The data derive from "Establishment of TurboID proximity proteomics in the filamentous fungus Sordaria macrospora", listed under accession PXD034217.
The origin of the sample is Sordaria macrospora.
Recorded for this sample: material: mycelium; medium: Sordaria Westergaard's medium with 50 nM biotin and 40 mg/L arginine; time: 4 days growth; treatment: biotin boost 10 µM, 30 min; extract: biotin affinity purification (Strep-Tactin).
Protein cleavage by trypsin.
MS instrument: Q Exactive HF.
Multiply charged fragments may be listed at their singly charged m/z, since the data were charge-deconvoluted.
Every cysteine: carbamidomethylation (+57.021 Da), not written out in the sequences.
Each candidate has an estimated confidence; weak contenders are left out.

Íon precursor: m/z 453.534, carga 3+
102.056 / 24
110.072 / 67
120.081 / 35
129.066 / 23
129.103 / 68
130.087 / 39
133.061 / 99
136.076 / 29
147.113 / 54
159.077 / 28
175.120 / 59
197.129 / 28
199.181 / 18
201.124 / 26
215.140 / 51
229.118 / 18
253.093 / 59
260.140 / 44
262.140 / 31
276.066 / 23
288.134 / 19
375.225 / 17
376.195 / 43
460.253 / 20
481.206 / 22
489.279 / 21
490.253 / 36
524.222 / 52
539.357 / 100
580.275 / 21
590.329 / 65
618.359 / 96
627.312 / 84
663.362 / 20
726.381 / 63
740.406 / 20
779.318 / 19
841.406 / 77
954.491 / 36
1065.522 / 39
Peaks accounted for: y1 +K 147.113; y2 +D 262.140; y3 +I 375.225; y4 +D 490.253; y5 +H 627.312; y6 +V 726.381; y7 +D 841.406; y8 +I 954.491; b2 +DC 276.066; y1-H2O 129.103; y1-NH3 130.087; y9-H2O 1065.522; internal-HDID 481.206; immonium E 102.056; immonium H 110.072
Candidate sequences:
1. DCEIDVHDIDK 99%
Mods: only the fixed ones; Formula: C55H87N15O23S; Explained intensity: 40%; Backbone bonds with an ion: 9 of 10; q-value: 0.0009; Protein: Probable endonuclease LCL3 (SMACR_05033, A0A8S9A2R0); Position in protein: 547-557; Order taken from the database: D1-C2